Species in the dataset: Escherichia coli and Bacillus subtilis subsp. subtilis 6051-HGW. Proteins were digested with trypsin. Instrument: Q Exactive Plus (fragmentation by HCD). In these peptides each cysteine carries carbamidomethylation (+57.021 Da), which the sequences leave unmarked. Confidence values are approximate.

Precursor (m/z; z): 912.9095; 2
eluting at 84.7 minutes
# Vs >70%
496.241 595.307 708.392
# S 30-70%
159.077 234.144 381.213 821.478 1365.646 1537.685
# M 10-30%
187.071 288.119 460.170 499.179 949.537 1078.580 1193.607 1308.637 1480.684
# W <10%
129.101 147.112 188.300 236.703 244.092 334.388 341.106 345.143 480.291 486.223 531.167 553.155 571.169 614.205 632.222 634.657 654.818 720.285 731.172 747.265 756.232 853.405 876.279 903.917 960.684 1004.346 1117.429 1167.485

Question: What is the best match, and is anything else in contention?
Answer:
- TGEGDGDDEQIIVDFSK (confident, 99%)

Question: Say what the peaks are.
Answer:
  129.101 y1-H2O
  147.112 y1
  159.077 b2
  187.071 int GE
  234.144 y2
  244.092 int GEG
  288.119 b3
  345.143 b4
  381.213 y3
  460.170 b5
  486.223 int DEQI
  496.241 y4
  499.179 b6-H2O
  595.307 y5
  614.205 b7-H2O
  632.222 b7
  654.818 y11²⁺
  708.392 y6
  821.478 y7
  876.279 b9
  903.917 precursor-H2O²⁺
  949.537 y8
  1004.346 b10
  1078.580 y9
  1117.429 b11
  1193.607 y10
  1308.637 y11
  1365.646 y12
  1480.684 y13
  1537.685 y14